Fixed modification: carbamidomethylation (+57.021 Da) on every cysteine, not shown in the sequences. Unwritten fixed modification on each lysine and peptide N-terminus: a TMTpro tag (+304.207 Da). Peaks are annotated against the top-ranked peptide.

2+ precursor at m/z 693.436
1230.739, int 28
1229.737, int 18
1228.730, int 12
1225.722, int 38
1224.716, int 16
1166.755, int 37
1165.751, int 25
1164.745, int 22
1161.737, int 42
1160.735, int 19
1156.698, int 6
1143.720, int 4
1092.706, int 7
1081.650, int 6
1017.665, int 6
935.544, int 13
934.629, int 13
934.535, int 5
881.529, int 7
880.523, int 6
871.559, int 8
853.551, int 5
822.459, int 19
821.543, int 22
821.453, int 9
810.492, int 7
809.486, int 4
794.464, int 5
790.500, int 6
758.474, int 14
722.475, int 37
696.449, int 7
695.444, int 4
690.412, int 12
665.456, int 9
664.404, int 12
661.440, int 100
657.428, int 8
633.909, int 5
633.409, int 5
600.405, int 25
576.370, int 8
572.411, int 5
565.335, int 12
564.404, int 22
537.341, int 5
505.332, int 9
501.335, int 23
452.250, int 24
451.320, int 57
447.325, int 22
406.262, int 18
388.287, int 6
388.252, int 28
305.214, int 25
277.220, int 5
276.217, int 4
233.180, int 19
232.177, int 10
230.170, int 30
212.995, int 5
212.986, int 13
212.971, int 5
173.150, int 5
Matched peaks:
y1 +K: 451.320
y2 +L: 564.404
y3 +T: 665.456
y4 +G: 722.475
y5 +V: 821.543
y6 +I: 934.629
b1 +M(+15.99): 452.250
b2 +I: 565.335
b3 +V: 664.404
b2-CH4SO: 501.335
b3-CH4SO: 600.405
b4-CH4SO: 657.428
b5-CH4SO: 758.474
b6-CH4SO: 871.559
a2: 537.341
precursor-CH4SO(2+): 661.440
whole tag: 305.214
ID: M(+15.99)IVGTLK, 0.90
PTMs: oxidation on M1 | Elemental formula: C50[13C]14H114N10[15N]4O16S | Theoretical neutral mass: 1384.8609 Da | Intensity explained: 41% | Cleavages seen: 6 of 6 | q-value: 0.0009 | Taxon: Homo sapiens | Measured neutral mass: 1384.857 Da | Stretches of unproven order: none

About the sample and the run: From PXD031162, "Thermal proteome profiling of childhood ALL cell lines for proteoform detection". Sampled organism(s): Homo sapiens. Sample conditions: material: cells; health: childhood B cell precursor acute lymphoblastic leukemia; extract: soluble protein after heat treatment; fraction: 56. The proteins were cleaved with trypsin. Precursors were fragmented using HCD; instrument: Q Exactive HF.